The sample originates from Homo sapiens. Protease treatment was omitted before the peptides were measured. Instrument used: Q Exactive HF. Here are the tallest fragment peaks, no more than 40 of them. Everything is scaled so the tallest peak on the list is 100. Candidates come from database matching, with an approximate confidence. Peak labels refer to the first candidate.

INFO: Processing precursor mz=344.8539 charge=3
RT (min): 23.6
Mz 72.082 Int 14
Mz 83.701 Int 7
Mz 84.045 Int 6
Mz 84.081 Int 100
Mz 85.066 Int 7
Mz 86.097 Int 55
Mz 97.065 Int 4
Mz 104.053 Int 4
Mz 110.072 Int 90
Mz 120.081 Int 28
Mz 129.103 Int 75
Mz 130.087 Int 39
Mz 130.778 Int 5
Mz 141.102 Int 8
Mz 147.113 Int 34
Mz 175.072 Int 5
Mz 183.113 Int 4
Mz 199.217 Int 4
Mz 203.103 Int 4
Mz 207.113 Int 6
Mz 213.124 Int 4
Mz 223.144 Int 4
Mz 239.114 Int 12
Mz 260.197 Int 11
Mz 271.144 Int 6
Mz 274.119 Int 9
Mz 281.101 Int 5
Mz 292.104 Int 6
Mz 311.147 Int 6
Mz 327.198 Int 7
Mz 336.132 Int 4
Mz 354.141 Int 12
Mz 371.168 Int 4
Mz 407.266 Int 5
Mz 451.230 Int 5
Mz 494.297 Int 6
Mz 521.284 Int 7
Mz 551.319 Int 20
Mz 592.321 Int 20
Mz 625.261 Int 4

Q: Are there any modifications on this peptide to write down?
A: Nope.

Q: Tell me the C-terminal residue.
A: Lysine (K)

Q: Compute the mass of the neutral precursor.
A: A neutral mass of 1031.540 Da follows from (m/z − 1.00728) × 3.

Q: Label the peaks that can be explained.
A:
immonium K-NH3	84.081
immonium L/I	86.097
immonium H	110.072
immonium F	120.081
y1-H2O	129.103
y1-NH3	130.087
y1	147.113
b2	239.114
y2	260.197
b3-H2O	336.132
b3	354.141
y3	407.266
y4	494.297
y5	551.319

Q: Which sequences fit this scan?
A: HTDKGSFLK (prob. 0.99)

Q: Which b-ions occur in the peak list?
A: b2 and b3.

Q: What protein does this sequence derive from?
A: ATPase family AAA domain-containing protein 5 (ATAD5, Q96QE3), residues 464 to 472.